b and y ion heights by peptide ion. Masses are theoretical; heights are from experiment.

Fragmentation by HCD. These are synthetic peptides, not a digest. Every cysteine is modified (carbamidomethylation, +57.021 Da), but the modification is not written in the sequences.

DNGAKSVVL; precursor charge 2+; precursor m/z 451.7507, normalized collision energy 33
132.102	100	y1
230.077	12	b2
231.170	18	y2
287.099	15	b3
358.136	16	b4
573.263	18	b6
672.331	45	b7
771.400	27	b8

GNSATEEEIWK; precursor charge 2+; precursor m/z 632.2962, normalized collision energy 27
147.113	16	y1
172.072	40	b2
259.104	24	b3
330.141	6	b4
333.192	37	y2
431.188	4	b5
446.276	11	y3
467.729	9	y7^2+
503.248	1	y8^2+
546.764	3	y9^2+
560.231	2	b6
575.319	12	y4
603.786	1	y10^2+
689.274	1	b7
704.361	23	y5
818.316	1	b8
833.404	38	y6
931.400	2	b9
934.452	100	y7
1005.489	35	y8
1092.521	32	y9
1117.480	1	b10

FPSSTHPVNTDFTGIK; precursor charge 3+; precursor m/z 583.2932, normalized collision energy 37
147.113	44	y1
245.128	13	b2
260.197	5	y2
317.218	25	y3
418.266	32	y4
546.290	14	y10^2+
565.334	30	y5
614.820	11	y11^2+
657.299	13	b6
680.361	15	y6
708.859	3	y13^2+
752.376	16	y14^2+
781.409	15	y7
800.902	5	y15^2+
895.452	50	y8
994.520	20	y9
1091.573	100	y10
1183.538	4	b11

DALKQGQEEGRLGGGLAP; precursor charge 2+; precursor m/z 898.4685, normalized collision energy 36
116.071	37	y1
187.071	44	b2
187.108	28	y2
300.155	23	b3
556.309	38	b5
613.330	8	b6
748.876	22	b15^2+
748.894	22	y15^2+
797.463	34	y9
805.418	16	b16^2+
805.436	16	y16^2+
840.937	19	b17^2+
840.955	19	y17^2+
926.505	26	y10
1055.548	26	y11
1183.607	16	y12
1240.628	100	y13
1368.687	46	y14
1496.782	8	y15